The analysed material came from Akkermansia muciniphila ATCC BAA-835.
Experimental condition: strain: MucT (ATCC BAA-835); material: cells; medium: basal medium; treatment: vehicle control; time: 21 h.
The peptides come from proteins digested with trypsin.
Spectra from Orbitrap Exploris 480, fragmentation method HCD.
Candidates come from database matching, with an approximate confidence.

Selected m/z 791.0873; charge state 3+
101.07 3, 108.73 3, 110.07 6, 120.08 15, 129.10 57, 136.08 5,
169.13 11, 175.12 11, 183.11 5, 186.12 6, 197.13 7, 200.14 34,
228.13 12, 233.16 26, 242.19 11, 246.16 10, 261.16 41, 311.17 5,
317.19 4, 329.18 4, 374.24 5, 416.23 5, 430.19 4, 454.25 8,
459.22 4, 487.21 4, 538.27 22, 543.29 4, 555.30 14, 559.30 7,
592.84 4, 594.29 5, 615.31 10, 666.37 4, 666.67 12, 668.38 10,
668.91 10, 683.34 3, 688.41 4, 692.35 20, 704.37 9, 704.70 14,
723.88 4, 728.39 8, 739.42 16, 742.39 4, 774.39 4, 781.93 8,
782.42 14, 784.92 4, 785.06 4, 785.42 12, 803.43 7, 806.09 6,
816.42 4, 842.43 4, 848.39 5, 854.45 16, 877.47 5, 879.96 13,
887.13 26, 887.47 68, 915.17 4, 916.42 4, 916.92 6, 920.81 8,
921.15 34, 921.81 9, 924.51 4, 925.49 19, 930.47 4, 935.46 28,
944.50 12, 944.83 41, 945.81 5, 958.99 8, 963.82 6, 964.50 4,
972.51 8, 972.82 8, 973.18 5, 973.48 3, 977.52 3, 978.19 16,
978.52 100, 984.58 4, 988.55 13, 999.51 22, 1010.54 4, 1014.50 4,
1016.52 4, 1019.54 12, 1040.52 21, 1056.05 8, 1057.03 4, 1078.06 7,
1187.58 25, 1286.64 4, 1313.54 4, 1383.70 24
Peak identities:
  175.12 y1+
  246.16 y2+
  317.19 y3+
  454.25 y4+
  555.30 y5+
  668.38 y6+
  739.42 y7+
  854.45 y8+
  925.49 y9+
  1040.52 y10+
  1187.58 y11+
  594.29 y11++
  1286.64 y12+
  1383.70 y13+
  692.35 y13++
  842.43 y16++
  935.46 y18++
  999.51 y19++
  666.67 y19+++
  1056.05 y20++
  704.37 y20+++
  261.16 b2+
  374.24 b3+
  688.41 b6+
  803.43 b7+
  988.55 b9+
  592.84 b11++
  666.37 b12++
  723.88 b13++
  538.27 y5-NH3+
  233.16 a2+
  785.42 precursor-NH3+++
  430.19 int(KGED)
  459.22 int(PVFD)
  110.07 imm(H)
  120.08 imm(F)
  704.70 y20+++ isotope
Ranked matches:
1. FLIKGEDGKPVFDADALTHAAR [0.99]
Calculated mass: 2370.2332 Da
Precursor mass error: +2.9 ppm
Matched intensity: 40%
Bond coverage: 18 of 21
Source protein: Vitamin B12-dependent ribonucleotide reductase (Amuc_1970, B2UNR7)
Residues: 475-496
Organism: Akkermansia muciniphila
Residues whose order the peaks leave open: F1-L2, G5-E6, G8-K9